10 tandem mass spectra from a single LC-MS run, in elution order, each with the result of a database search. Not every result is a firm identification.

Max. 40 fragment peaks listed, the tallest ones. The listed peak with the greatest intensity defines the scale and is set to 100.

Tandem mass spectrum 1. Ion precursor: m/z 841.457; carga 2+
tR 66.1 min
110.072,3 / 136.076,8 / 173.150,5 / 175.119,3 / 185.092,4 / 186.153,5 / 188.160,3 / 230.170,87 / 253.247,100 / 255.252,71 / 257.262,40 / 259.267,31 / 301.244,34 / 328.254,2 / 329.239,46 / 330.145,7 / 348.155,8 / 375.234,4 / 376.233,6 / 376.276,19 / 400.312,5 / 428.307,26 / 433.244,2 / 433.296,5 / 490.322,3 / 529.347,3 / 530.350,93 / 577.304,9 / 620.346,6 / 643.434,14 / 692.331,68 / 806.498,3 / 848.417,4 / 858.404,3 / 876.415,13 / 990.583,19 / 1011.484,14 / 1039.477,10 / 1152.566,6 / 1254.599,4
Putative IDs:
- [+229.1629]-VVC[+45.9877]DPSYLPGK[+229.1629] (prob. 90%)
Peak labels: y1 376.276 | y2 433.296 | y3 530.350 | y4 643.434 | y5 806.498 | y7 990.583 | y9 1254.599 | b1 329.239 | b2 428.307 | b3 577.304 | b4 692.331 | b6 876.415 | b7 1039.477 | b8 1152.566 | b6-H2O 858.404 | a1 301.244 | a2 400.312 | a6 848.417 | a7 1011.484 | int. PS 185.092 | int. PSY-H2O 330.145 | int. PSY 348.155 | Y immonium 136.076 | cleaved tag 230.170

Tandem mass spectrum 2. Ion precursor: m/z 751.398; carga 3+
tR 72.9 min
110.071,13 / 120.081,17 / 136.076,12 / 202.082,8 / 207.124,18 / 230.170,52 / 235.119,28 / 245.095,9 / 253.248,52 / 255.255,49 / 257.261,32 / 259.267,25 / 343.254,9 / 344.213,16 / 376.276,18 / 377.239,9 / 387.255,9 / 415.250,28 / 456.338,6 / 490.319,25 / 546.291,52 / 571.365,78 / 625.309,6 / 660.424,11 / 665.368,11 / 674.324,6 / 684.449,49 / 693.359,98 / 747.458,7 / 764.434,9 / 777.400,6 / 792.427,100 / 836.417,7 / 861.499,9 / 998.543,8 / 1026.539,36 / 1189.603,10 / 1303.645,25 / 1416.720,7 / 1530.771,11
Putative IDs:
- [+229.1629]-LIDIPM[+15.9949]SNC[+45.9877]INSGINK[+229.1629] (prob. 90%)
Peak labels: y1 376.276 | y2 490.319 | y4 660.424 | y5 747.458 | y6 861.499 | b1 343.254 | b2 456.338 | b3 571.365 | b4 684.449 | cleaved tag 230.170

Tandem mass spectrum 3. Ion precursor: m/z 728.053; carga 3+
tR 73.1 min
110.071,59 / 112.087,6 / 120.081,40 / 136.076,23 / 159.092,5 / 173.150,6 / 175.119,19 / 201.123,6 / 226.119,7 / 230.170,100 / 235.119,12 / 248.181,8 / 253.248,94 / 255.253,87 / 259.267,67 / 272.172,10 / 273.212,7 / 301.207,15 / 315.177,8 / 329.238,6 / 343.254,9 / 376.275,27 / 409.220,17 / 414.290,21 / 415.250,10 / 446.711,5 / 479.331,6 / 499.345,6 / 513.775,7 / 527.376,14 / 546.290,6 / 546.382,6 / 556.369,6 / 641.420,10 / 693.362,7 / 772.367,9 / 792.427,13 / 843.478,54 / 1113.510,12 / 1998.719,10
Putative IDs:
- (tmt)-ALLNSDIIGFHTFDYAR (prob. 50%)
- (tmt)-ALLNSDLIGFHTFDYAR (prob. 50%)
Peak labels for the leading candidate: y1 175.119 | y3 409.220 | y6 772.367 | y9 1113.510 | b1 301.207 | b2 414.290 | b3 527.376 | b4 641.420 | b6 843.478 | a1 273.212 | H immonium 110.071 | R-NH3 immonium 112.087 | F immonium 120.081 | Y immonium 136.076 | cleaved tag 230.170

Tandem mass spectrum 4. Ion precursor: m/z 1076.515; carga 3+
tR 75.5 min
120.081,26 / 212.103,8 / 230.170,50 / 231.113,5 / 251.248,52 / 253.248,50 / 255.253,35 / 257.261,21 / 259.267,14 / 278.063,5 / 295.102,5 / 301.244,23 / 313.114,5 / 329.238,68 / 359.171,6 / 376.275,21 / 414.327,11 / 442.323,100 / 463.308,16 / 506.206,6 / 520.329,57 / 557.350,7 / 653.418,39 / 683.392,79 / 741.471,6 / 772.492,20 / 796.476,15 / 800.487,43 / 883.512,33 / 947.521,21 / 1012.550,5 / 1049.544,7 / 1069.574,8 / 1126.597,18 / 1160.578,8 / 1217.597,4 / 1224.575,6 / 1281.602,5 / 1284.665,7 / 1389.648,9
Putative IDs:
- [+229.1629]-VIPNFM[+15.9949]C[+45.9877]QGGDFTAGNGTGGESIYGSK[+229.1629] (prob. 90%)
Peak labels: y1 376.275 | y2 463.308 | y3 520.329 | y4 683.392 | y5 796.476 | y6 883.512 | y7 1012.550 | y8 1069.574 | y9 1126.597 | y11 1284.665 | b1 329.238 | b2 442.323 | b4 653.418 | b5 800.487 | b6 947.521 | b8 1224.575 | b9 1281.602 | b8-CH4SO 1160.578 | b9-CH4SO 1217.597 | b11-CH4SO 1389.648 | a1 301.244 | a2 414.327 | a5 772.492 | int. PN 212.103 | int. C[+45.9877]Q 278.063 | int. PNF 359.171 | int. PNFM[+15.9949] 506.206 | F immonium 120.081 | cleaved tag 230.170

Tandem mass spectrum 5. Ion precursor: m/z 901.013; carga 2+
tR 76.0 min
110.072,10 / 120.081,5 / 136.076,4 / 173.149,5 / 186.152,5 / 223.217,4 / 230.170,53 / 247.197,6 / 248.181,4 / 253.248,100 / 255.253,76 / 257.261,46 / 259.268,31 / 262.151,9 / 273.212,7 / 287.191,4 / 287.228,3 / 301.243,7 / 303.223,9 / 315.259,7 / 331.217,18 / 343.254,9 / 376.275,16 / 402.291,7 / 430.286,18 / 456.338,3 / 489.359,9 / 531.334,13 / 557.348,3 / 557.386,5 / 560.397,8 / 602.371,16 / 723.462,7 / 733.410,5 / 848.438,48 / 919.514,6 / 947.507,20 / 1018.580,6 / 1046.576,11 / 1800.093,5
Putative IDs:
- (tmt)-TVTSM(ox)DVVYALK(tmt) (prob. 95%)
Matched intensity: 26%
Peak labels: y1 376.275 | y2 489.359 | y3 560.397 | y4 723.462 | b1 331.217 | b2 430.286 | b3 531.334 | a1 303.223 | a2 402.291 | Y immonium 136.076 | cleaved tag 230.170

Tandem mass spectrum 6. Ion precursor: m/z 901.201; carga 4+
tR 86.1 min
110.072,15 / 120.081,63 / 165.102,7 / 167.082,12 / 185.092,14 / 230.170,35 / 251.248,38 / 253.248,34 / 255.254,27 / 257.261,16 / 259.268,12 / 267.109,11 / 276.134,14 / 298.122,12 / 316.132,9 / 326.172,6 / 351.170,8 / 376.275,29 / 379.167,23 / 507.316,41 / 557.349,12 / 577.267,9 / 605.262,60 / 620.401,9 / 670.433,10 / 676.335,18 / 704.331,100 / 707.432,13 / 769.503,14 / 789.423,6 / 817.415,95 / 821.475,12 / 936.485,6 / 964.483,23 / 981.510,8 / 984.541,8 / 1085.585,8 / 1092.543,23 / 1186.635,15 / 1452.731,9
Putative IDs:
- [+229.1629]-C[+45.9877]PEVLFQPSMIGMEAAGIHETTYNSIMK[+229.1629] (prob. 90%)
Peak labels: y1 376.275 | y2 507.316 | y3 620.401 | y4 707.432 | y5 821.475 | y6 984.541 | y7 1085.585 | y8 1186.635 | y10 1452.731 | b1 379.167 | b3 605.262 | b4 704.331 | b5 817.415 | b6 964.483 | b7 1092.543 | a1 351.170 | a3 577.267 | a4 676.335 | a5 789.423 | a6 936.485 | int. PS-H2O 167.082 | int. PS 185.092 | int. HE 267.109 | int. FQ 276.134 | int. PSM-H2O 298.122 | int. PSM 316.132 | int. PEV 326.172 | H immonium 110.072 | F immonium 120.081 | cleaved tag 230.170

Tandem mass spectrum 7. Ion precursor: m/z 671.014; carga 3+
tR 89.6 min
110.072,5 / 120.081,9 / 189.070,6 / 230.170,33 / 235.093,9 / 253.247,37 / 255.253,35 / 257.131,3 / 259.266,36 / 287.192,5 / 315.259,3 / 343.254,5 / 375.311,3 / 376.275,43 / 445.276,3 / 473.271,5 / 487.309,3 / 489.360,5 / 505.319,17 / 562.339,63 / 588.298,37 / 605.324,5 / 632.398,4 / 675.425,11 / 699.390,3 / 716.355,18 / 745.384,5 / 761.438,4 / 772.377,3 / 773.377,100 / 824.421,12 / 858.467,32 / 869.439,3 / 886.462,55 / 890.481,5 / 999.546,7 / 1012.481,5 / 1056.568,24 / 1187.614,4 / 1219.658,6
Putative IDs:
- [+229.1629]-GWDQGLLGMC[+45.9877]LGEK[+229.1629] (prob. 90%)
Peak labels: y1 376.275 | y2 505.319 | y3 562.339 | y4 675.425 | y5 824.421 | y7 1012.481 | b1 287.192 | b2 473.271 | b3 588.298 | b4 716.355 | b5 773.377 | b6 886.462 | b7 999.546 | b8 1056.568 | b9 1187.614 | y2-H2O 487.309 | b6-NH3 869.439 | a2 445.276 | a5 745.384 | a6 858.467 | int. GM 189.070 | cleaved tag 230.170

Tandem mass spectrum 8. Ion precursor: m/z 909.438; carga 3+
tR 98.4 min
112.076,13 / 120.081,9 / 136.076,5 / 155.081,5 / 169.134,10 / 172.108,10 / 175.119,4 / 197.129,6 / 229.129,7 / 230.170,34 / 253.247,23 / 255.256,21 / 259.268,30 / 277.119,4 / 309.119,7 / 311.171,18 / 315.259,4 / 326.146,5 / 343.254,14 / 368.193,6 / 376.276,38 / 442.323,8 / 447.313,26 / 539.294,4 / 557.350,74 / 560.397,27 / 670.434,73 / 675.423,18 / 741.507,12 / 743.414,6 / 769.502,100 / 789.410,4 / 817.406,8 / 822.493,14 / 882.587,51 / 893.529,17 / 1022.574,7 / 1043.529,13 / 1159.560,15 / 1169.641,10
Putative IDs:
- [+229.1629]-ETHGYVGADLAALC[+45.9877]TEAALQC[+45.9877]IR (prob. 60%)
- none of these (prob. 40%)
Peak labels: y1 175.119 | b5 817.406 | b9 1159.560 | a5 789.410 | Y immonium 136.076 | cleaved tag 230.170

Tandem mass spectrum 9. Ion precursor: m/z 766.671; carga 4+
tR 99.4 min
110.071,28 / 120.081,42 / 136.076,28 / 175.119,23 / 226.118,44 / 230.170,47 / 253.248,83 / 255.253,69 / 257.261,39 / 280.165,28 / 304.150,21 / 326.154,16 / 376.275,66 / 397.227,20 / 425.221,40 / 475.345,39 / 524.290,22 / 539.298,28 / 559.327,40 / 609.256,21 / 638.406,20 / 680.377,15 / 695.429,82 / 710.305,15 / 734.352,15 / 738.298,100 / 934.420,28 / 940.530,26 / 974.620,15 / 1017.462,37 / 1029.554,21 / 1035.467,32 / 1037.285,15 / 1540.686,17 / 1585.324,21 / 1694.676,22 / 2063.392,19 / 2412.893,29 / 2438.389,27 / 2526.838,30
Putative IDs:
- [+229.1629]-ETC[+45.9877]EPVTIIETPPMVVVGVVGYVK[+229.1629] (prob. 90%)
Peak labels: y1 376.275 | y2 475.345 | y3 638.406 | y4 695.429 | b3 609.256 | b4 738.298 | b6 934.420 | b7 1035.467 | y21-NH3 2438.389 | b7-H2O 1017.462 | a4 710.305 | int. PPM 326.154 | int. PPMV 425.221 | int. PPMVV 524.290 | Y immonium 136.076 | cleaved tag 230.170

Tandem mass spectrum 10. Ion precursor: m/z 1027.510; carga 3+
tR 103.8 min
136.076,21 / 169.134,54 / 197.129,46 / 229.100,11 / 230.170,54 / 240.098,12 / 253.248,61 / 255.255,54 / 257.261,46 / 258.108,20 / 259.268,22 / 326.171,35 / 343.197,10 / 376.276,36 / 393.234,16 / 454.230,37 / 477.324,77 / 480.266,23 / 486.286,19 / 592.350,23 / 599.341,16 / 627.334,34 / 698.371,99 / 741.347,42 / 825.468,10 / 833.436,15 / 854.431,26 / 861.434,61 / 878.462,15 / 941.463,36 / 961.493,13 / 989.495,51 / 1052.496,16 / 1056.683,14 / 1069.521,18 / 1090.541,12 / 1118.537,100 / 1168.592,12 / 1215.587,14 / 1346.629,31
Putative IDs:
- [+229.1629]-YSFAYQEPMPVEQLVQSLC[+45.9877]DTK[+229.1629] (prob. 90%)
Peak labels: y1 376.276 | y2 477.324 | y3 592.350 | y4 741.347 | y5 854.431 | y6 941.463 | y7 1069.521 | y8 1168.592 | b1 393.234 | b2 480.266 | b3 627.334 | b4 698.371 | b5 861.434 | b6 989.495 | b7 1118.537 | b8 1215.587 | b9 1346.629 | y7-NH3 1052.496 | a3 599.341 | a5 833.436 | a6 961.493 | a7 1090.541 | int. PV-CO 169.134 | int. PV 197.129 | int. PM 229.100 | int. QE-H2O 240.098 | int. QE 258.108 | int. PVE 326.171 | int. PVEQ 454.230 | Y immonium 136.076 | cleaved tag 230.170

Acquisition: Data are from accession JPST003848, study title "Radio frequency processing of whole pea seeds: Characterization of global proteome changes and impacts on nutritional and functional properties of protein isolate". The analysed material came from Lathyrus oleraceus subsp. oleraceus. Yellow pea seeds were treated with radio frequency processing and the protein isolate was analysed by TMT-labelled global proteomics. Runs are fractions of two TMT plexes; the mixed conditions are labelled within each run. Sample conditions: material: seed protein isolate. Digestion was done with trypsin. Acquisition was done on Q Exactive.